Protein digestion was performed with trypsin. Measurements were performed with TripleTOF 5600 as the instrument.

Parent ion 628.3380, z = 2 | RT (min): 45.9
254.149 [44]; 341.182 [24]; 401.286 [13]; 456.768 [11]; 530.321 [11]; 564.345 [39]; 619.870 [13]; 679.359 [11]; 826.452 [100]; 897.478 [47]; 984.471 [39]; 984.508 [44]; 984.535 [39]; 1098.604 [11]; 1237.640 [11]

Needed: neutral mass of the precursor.
It is 1254.661 Da, since (m/z − 1.00728) × 2 gives that value.

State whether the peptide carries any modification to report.
No, there is none to report.

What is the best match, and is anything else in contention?
ASLSAFDYLIR, 99%

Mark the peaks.
b3-H2O+ at 254.149, b4-H2O+ at 341.182, y3+ at 401.286, y4+ at 564.345, y6+ at 826.452, y7+ at 897.478, y8+ at 984.508